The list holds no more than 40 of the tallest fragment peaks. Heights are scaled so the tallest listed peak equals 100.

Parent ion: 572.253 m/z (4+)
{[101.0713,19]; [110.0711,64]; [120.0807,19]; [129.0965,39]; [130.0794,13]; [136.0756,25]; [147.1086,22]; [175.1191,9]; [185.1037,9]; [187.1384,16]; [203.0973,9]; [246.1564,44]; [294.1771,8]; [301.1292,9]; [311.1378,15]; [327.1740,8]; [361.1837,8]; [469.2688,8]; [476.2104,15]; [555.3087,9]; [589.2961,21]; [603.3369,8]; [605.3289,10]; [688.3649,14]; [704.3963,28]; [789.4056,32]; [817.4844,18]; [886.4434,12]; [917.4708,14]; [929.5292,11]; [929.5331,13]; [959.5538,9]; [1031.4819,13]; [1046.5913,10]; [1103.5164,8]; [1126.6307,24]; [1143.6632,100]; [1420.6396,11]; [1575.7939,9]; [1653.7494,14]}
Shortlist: {"M(ox)NFSHGSYEYHQTVLDN(deam)AR": 0.98}
Elemental formula: C98H140N28O34S | Calculated monoisotopic mass: 2284.9807 Da | Matched intensity: 40% | Backbone bonds with an ion: 9 of 18 | Precursor neutral mass: 2284.983 Da
Fragment ions:
ion	m/z
imm. H	110.0711
y2	246.1564
y7	789.4056
imm. Y	136.0756
y5	589.2961
imm. F	120.0807
imm. Q	101.0713
y4	476.2104
y8	917.4708
y6	688.3649
y14	1653.7494
y1	175.1191
y3	361.1837

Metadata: Digestion: trypsin.